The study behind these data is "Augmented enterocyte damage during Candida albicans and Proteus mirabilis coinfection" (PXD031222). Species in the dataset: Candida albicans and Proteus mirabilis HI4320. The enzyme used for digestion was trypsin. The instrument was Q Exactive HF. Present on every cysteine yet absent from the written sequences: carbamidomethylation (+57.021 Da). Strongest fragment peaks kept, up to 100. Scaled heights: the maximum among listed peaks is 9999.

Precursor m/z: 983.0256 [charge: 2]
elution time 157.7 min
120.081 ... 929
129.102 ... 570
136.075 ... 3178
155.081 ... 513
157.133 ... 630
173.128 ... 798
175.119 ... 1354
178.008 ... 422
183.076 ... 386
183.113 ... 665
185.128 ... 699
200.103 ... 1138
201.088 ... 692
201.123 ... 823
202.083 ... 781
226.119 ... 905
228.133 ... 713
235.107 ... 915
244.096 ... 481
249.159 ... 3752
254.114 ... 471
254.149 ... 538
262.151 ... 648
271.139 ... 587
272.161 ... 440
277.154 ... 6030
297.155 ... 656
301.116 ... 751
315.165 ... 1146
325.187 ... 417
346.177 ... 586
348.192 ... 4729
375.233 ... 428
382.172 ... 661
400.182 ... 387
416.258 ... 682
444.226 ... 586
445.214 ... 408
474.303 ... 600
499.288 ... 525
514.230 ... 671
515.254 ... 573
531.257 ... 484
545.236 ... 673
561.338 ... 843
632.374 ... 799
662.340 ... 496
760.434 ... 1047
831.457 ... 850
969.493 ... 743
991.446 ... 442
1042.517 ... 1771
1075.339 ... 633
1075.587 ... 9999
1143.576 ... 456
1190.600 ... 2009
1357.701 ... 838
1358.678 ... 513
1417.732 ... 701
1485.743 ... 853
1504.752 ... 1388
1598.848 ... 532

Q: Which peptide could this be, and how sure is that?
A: LYALSNIDPFAQASVLSR (near certain)

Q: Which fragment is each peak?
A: 120.081 is imm F, 136.075 is imm Y, 157.133 is AL-CO internal, 173.128 is LS-CO internal, 175.119 is y1, 183.113 is LS-H2O internal, 185.128 is AL internal, 200.103 is AQ internal, 201.123 is LS internal, 202.083 is SN internal, 228.133 is NI internal, 235.107 is YA internal, 249.159 is a2, 254.149 is ALS-H2O internal, 262.151 is y2, 271.139 is AQA internal, 272.161 is ALS internal, 277.154 is b2, 297.155 is LSN-H2O internal, 315.165 is LSN internal, 348.192 is b3, 375.233 is y3, 444.226 is PFAQ internal, 474.303 is y4, 561.338 is y5, 632.374 is y6, 662.340 is b6, 760.434 is y7, 831.457 is y8, 969.493 is b9-H2O, 1075.587 is y10, 1190.600 is y11, 1417.732 is y13, 1504.752 is y14
Further peaks fit a co-eluting peptide: EAAQYVLEGNEFLGATITPQHLMFNR, charge 3, m/z 983.82; its peaks: 201.088 is b2, 400.182 is b4, 1042.517 is y8, 1143.576 is y9, 1357.701 is y11, 1598.848 is y14